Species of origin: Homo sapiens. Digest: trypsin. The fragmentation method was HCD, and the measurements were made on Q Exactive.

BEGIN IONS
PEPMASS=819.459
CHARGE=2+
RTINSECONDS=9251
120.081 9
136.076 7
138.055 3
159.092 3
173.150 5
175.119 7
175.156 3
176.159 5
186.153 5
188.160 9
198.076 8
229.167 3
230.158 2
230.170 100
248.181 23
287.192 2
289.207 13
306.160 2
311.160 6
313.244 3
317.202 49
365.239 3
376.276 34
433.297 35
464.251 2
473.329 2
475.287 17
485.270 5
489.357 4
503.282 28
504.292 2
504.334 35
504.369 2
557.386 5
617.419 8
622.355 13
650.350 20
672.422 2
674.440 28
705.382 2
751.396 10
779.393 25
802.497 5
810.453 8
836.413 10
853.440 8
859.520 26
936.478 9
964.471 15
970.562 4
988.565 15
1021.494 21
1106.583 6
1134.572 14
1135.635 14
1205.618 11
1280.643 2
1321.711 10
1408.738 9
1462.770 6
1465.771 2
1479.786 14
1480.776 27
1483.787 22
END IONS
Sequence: (+229.16)-SWFEGQGLAGK(+229.16) (99%)
Modified residues: a TMT 6/10/11-plex tag on the N-terminus and a TMT 6/10/11-plex tag on K11; Elemental formula: C70[13C]8H118N16[15N]2O20; Intensity explained: 74%; Backbone bonds with an ion: 10 of 10; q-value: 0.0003
Interpreted peaks: 120.081 -> imm F, 159.092 -> imm W, 230.170 -> whole tag, 289.207 -> a1, 317.202 -> b1, 376.276 -> y1, 433.297 -> y2, 475.287 -> a2, 485.270 -> b2-H2O, 503.282 -> b2, 504.334 -> y3, 617.419 -> y4, 622.355 -> a3, 650.350 -> b3, 674.440 -> y5, 751.396 -> a4, 779.393 -> b4, 802.497 -> y6, 810.453 -> parent-H2O++, 836.413 -> b5, 859.520 -> y7, 936.478 -> a6, 964.471 -> b6, 988.565 -> y8, 1021.494 -> b7, 1106.583 -> a8, 1134.572 -> b8, 1135.635 -> y9, 1205.618 -> b9, 1321.711 -> y10